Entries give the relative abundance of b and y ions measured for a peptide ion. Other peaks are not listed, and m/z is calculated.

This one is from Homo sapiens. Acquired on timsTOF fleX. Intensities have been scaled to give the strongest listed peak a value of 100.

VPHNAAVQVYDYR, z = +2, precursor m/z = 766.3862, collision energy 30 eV
334.187	100	b3
338.182	46	y2
453.209	95	y3
519.267	70	b5
689.373	49	b7
843.400	40	y6
1013.505	11	y8
1084.542	59	y9
1194.590	28	b11
1198.585	28	y10

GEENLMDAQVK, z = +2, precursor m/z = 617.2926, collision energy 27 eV
246.181	46	y2
374.240	40	y3
445.277	50	y4
560.304	30	y5
674.281	23	b6
691.344	100	y6
789.308	25	b7
804.428	26	y7
860.345	41	b8
918.471	34	y8
1047.514	26	y9

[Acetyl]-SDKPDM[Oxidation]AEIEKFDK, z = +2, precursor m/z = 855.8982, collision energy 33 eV
373.172	88	b3
470.225	24	b4
537.303	46	y4
585.251	60	b5
666.346	57	y5
779.430	52	y6
932.367	38	b8
979.509	100	y8
1174.493	48	b10
1449.657	36	b12

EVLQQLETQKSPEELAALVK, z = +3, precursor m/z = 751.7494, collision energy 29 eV
485.284	51	y9++
501.340	14	y5
592.848	49	y11++
614.424	29	y6
642.843	54	b11++
691.370	35	b12++
711.404	50	b6
771.922	49	y14++
828.464	35	y15++
872.509	39	y8
892.494	39	y16++
956.523	100	y17++
969.562	12	y9
1013.065	40	y18++

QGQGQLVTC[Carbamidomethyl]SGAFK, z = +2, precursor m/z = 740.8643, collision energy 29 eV
314.146	88	b3
371.167	85	b4
422.240	42	y4
499.226	62	b5
509.272	100	y5
612.310	65	b6
669.302	9	y6
711.378	9	b7
770.350	90	y7
812.426	40	b8
869.419	82	y8
972.457	40	b9
982.503	76	y9
1059.489	46	b10
1110.561	61	y10
1167.583	26	y11
1187.547	78	b12
1295.641	57	y12

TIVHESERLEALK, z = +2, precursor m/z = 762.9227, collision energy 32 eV
314.207	100	b3
331.234	55	y3
580.309	55	b5
729.462	57	y6
945.536	34	y8
1194.611	9	b10
1211.638	31	y10
1310.706	35	y11